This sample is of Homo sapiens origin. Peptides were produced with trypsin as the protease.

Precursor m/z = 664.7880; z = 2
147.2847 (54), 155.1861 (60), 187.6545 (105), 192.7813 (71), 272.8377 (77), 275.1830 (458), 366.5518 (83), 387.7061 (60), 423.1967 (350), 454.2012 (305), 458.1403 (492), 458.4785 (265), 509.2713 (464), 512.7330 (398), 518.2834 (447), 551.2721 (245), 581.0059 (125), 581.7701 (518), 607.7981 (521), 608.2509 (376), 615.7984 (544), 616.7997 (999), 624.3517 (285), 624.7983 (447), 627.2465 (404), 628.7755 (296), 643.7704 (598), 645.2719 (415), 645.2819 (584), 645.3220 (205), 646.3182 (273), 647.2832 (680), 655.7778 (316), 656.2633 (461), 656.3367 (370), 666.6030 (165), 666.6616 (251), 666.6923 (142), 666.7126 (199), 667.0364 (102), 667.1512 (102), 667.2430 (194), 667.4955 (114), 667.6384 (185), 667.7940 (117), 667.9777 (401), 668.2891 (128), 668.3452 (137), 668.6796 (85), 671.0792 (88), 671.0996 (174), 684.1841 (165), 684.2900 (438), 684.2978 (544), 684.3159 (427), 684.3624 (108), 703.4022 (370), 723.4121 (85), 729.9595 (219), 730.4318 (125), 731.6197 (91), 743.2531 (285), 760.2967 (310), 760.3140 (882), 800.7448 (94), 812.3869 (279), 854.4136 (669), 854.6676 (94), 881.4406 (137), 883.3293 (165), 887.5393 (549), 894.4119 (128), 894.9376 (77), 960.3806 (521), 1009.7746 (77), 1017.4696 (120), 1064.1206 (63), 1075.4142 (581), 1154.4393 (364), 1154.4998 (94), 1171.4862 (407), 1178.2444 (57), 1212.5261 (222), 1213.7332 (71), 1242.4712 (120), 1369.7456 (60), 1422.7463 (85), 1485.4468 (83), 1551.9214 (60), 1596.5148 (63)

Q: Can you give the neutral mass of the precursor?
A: Mass (neutral) 1327.561 Da, computed as (m/z − 1.00728) × 2.

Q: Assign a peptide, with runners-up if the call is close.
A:
1. PRDAEDAVY[+79.9663]GR (secure)

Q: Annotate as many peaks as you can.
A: 854.4136 -> b_8, 1075.4142 -> y_9, 615.7984 -> precursor-H3PO4^2, 684.2978 -> b_6, 960.3806 -> y_8, 458.1403 -> y_3-NH3, 656.2633 -> precursor-NH3^2, 645.2719 -> y_5, 1154.4393 -> b_10, 423.1967 -> b_4-NH3, 655.7778 -> precursor-H2O^2, 760.2967 -> y_6

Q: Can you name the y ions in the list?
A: y5, y6, y8 and y9.

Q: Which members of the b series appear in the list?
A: b6, b8 and b10.

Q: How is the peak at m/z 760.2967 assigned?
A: The peak at m/z 760.2967 belongs to y_6, i.e. the last 6 residues (DAVYGR), charge 1+.